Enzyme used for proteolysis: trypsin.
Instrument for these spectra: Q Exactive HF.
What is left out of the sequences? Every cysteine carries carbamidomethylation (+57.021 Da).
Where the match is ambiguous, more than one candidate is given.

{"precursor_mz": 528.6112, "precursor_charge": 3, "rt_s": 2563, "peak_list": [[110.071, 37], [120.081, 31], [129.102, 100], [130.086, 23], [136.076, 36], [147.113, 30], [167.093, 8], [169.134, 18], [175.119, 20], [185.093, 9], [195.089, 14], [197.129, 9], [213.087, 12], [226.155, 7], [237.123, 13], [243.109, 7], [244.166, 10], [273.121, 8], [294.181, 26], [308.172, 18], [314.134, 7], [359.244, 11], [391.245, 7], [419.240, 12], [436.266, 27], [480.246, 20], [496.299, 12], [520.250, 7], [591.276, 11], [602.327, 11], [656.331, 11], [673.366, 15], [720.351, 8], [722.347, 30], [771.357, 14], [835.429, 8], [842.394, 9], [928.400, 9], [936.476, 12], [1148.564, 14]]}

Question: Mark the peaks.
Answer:
110.071	immonium H
120.081	immonium F
129.102	y1-H2O
130.086	y1-NH3
147.113	y1
167.093	internal GH-CO
185.093	internal PD-CO
195.089	internal GH
213.087	internal PD
243.109	internal NQ
294.181	y2
308.172	internal LGH
314.134	internal PDT
419.240	b4-NH3
436.266	b4
480.246	y4
591.276	y5-NH3
722.347	y6
835.429	y7
936.476	y8
1148.564	y10

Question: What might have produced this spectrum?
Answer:
1. KLGHPDTLNQGEFK | secure

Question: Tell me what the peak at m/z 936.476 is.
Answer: At m/z 936.476: y8, corresponding to the last 8 residues (TLNQGEFK), charge 1+.

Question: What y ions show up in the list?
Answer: y1, y2, y4, y6, y7, y8 and y10.